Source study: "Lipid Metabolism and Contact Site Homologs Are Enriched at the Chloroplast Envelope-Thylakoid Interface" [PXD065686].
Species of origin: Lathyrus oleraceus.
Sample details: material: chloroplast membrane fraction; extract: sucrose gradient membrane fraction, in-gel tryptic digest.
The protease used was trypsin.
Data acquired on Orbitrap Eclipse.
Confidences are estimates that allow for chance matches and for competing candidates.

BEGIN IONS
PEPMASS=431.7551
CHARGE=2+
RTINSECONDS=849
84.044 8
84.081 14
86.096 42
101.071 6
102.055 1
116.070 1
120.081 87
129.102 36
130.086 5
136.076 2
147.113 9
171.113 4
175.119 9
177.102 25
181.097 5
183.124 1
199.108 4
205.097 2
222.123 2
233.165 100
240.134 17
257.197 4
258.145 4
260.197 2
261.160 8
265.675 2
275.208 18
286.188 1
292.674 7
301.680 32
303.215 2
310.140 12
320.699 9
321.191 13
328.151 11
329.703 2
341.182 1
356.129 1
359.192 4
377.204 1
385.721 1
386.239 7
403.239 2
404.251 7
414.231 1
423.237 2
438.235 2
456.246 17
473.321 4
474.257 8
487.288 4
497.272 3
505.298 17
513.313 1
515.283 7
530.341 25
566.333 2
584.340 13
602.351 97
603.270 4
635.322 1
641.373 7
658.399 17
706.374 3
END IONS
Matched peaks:
y1 +K 147.113
y2 +K 275.208
y3 +E 404.251
y4 +T 505.298
y5 +P 602.351
y5++ 301.680
b2 +FI 261.160
y1-H2O 129.102
y1-NH3 130.086
y2-H2O 257.197
y3-H2O 386.239
y4-H2O 487.288
y5-H2O 584.340
y5-H2O++ 292.674
a2 233.165
int. PT-CO 171.113
int. PT-H2O 181.097
int. PT 199.108
int. EK-H2O 240.134
int. EK 258.145
int. PTE-H2O 310.140
int. PTE 328.151
int. TEK-H2O 341.182
int. TEK 359.192
int. PTEK 456.246
immonium E-H2O 84.044
immonium K-NH3 84.081
immonium L/I 86.096
immonium E 102.055
immonium F 120.081
Best candidate: FIPTEKK (0.99)
Modified residues: none | Elemental formula: C41H67N9O11 | Monoisotopic mass: 861.4960 Da | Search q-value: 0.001 | From protein: PsbP C-terminal domain-containing protein (KIW84_066365, A0A9D4WJD8) | Residues: 128-134 | Neutral mass: 861.496 Da